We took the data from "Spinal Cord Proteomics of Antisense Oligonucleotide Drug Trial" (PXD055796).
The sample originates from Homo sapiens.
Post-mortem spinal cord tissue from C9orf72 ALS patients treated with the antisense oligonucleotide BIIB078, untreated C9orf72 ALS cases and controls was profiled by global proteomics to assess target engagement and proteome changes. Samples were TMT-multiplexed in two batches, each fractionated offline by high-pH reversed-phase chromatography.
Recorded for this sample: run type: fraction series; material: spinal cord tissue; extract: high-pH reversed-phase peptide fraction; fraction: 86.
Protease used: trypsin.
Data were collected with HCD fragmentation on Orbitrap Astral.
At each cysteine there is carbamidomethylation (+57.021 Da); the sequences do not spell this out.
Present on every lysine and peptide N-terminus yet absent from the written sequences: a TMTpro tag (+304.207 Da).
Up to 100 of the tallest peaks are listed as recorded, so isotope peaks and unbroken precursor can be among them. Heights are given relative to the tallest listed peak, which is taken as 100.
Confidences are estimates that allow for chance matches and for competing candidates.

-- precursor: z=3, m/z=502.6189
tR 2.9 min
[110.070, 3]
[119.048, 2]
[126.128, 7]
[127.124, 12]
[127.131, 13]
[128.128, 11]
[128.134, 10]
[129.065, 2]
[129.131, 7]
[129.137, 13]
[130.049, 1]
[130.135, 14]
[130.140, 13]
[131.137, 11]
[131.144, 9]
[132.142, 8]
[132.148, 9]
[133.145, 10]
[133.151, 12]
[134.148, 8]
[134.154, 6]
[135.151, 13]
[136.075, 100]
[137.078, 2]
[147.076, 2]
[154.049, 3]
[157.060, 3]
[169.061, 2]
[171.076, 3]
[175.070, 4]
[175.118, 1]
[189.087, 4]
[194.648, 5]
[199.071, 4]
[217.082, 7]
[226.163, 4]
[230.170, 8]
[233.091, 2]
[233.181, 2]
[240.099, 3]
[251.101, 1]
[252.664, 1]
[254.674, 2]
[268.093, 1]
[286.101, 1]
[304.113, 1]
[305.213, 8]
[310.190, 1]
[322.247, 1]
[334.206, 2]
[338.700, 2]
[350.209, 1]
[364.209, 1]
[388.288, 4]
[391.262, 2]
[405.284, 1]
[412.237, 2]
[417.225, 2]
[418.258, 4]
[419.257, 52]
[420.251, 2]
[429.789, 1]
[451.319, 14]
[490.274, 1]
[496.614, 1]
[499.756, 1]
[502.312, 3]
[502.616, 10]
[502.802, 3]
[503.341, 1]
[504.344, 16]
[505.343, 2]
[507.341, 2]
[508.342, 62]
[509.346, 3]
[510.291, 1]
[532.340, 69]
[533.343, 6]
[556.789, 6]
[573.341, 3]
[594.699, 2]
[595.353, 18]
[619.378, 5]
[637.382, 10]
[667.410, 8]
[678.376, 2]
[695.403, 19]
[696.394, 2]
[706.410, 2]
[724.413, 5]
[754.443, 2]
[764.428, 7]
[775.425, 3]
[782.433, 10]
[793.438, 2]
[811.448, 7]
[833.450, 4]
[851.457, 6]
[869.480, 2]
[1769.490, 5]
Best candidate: NLYSSEGK (prob. 99%)
Chemical formula: C54[13C]14H110N12[15N]4O21
Intensity explained: 84%
Bond coverage: 7 of 7
From protein: ATP-dependent 6-phosphofructokinase, liver type (PFKL, P17858)
Residues: 641-648
Species: Homo sapiens
Peptide ends: one end was not made by the enzyme
Order not shown by the fragments: none
Fragment annotation: 126.128 tag reporter, 127.124 tag reporter, 127.131 tag reporter, 128.128 tag reporter, 128.134 tag reporter, 129.131 tag reporter, 129.137 tag reporter, 130.135 tag reporter, 130.140 tag reporter, 131.137 tag reporter, 131.144 tag reporter, 132.142 tag reporter, 132.148 tag reporter, 133.145 tag reporter, 133.151 tag reporter, 134.148 tag reporter, 134.154 tag reporter, 135.151 tag reporter, 136.075 imm(Y), 137.078 imm(Y)+i, 147.076 int SS-28, 157.060 int SS-18, 175.070 int SS, 189.087 int SE-28, 199.071 int SE-18, 217.082 int SE, 226.163 y1(2+), 233.091 int YS-18, 251.101 int YS, 254.674 y2(2+), 286.101 int SSE-18, 304.113 int SSE, 305.213 cleaved tag, 310.190 y3-18(2+), 391.262 a1, 419.257 b1, 451.319 y1, 496.614 prec-18(3+), 502.616 prec(3+), 504.344 a2, 505.343 a2+i, 508.342 y2, 509.346 y2+i, 532.340 b2, 533.343 b2+i, 619.378 y3-18, 637.382 y3, 667.410 a3, 678.376 b3-17, 695.403 b3, 706.410 y4-18, 724.413 y4, 754.443 a4, 764.428 b4-18, 782.433 b4, 793.438 y5-18, 811.448 y5, 851.457 b5-18